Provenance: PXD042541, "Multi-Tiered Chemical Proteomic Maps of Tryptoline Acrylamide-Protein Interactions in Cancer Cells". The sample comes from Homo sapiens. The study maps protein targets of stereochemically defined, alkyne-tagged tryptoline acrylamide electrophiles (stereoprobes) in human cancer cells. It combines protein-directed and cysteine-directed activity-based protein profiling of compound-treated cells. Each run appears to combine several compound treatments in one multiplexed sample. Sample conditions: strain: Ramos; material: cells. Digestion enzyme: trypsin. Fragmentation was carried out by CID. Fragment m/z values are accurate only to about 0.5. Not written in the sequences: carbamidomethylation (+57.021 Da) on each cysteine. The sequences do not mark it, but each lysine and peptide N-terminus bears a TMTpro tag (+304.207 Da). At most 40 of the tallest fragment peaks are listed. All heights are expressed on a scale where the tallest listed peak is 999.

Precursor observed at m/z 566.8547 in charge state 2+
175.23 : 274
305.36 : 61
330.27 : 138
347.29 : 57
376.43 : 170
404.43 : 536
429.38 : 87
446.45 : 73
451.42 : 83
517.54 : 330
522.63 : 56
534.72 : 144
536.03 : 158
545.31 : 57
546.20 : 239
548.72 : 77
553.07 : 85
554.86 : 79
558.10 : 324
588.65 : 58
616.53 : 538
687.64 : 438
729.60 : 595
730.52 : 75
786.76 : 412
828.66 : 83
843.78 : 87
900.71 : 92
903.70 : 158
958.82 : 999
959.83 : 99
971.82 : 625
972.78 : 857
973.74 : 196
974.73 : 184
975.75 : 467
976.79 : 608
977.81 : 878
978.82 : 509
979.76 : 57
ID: VIVAVGDR
Probability correct: 99%
Mods: only the fixed ones
Share of listed intensity explained: 48%
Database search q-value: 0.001
Organism: Homo sapiens
Precursor neutral mass: 1131.695 Da
Residues the ladder does not order: V3-A4
Interpreted peaks:
175.23 y1
330.27 y3-17
347.29 y3
376.43 a1
404.43 b1
429.38 y4-17
446.45 y4
517.54 b2
558.10 parent-18^2+
588.65 a3
616.53 y6
687.64 b4
729.60 y7
730.52 y7 13C
786.76 b5
843.78 b6
958.82 b7
959.83 b7 13C